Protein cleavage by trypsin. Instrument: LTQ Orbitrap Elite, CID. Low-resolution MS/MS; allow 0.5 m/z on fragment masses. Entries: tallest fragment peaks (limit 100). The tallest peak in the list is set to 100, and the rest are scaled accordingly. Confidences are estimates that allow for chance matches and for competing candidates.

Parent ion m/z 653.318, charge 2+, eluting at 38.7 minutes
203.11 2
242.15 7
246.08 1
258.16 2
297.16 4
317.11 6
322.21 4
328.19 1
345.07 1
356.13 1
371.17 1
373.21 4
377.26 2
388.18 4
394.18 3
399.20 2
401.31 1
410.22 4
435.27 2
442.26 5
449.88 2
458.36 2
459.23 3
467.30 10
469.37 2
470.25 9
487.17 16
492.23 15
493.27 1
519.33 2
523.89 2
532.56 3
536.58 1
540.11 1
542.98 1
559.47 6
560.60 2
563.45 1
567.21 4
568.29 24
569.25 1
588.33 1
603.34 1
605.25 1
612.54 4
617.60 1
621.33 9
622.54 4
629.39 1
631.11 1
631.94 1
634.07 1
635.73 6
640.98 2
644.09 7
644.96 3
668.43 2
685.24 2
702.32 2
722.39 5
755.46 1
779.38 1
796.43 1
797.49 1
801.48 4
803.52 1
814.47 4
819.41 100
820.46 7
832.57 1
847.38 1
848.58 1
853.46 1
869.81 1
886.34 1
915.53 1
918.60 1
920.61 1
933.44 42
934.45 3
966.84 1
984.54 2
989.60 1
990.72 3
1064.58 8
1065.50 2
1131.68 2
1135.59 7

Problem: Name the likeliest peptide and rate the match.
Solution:
1) AVAMNPTEGLM[+15.9949]R | very high

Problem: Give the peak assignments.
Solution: 242.15 b3+; 322.21 y2+; 373.21 b4+; 410.22 y7++; 459.23 a5+; 467.30 y8++; 469.37 b5-H2O+; 470.25 b5-NH3+; 487.17 b5+; 492.23 y4+; 493.27 y4+ isotope; 567.21 b6-NH3+; 568.29 y10++; 621.33 y5+; 722.39 y6+; 801.48 y7-H2O+; 814.47 b8+; 819.41 y7+; 820.46 y7+ isotope; 933.44 y8+; 934.45 y8+ isotope; 1064.58 y9+; 1065.50 y9+ isotope; 1131.68 b11+; 1135.59 y10+

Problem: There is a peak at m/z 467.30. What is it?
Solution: That peak, m/z 467.30, is y8++: the last 8 residues (NPTEGLMR), charge 2+.

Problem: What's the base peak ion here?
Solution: The signal at m/z 819.41 is annotated y7+: the last 7 residues (PTEGLMR), charge 1+.

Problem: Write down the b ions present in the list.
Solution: b3, b4, b5, b8 and b11.